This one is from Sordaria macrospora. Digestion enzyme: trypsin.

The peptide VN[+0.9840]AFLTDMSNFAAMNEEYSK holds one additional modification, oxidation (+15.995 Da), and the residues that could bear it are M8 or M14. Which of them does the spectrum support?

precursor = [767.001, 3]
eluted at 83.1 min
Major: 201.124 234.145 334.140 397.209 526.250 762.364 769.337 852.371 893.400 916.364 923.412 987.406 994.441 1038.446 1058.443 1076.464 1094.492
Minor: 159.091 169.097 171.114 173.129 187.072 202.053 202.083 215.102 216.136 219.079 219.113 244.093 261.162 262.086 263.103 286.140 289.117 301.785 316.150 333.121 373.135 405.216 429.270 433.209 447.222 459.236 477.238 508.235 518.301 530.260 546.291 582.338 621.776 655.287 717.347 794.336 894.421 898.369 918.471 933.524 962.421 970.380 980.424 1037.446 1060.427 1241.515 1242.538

Compatible with y8 at 987.406, y9 at 1058.443 and b10 at 1094.492: M14. Not compatible: M8. VN[+0.9840]AFLTDMSNFAAM[+15.9949]NEEYSK, modified at M14.

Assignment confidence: 98%
Peak annotations: {"234.145": "y2", "397.209": "y3", "526.250": "y4", "655.287": "y5", "769.337": "y6", "916.364": "y7", "987.406": "y8", "1058.443": "y9", "215.102": "b2", "286.140": "b3", "433.209": "b4", "546.291": "b5", "762.364": "b7", "893.400": "b8", "980.424": "b9", "1094.492": "b10", "216.136": "y2-H2O", "508.235": "y4-H2O", "852.371": "y7-CH4SO", "898.369": "y7-H2O", "923.412": "y8-CH4SO", "970.380": "y8-NH3", "994.441": "y9-CH4SO", "962.421": "b9-H2O", "1076.464": "b10-H2O", "187.072": "internal-N[+0.9840]A", "202.083": "internal-SN", "219.079": "internal-MS", "219.113": "internal-AF", "244.093": "internal-NE", "261.162": "internal-FL", "262.086": "internal-M[+15.9949]N", "333.121": "internal-MSN", "334.140": "internal-N[+0.9840]AF", "373.135": "internal-NEE", "447.222": "internal-N[+0.9840]AFL"}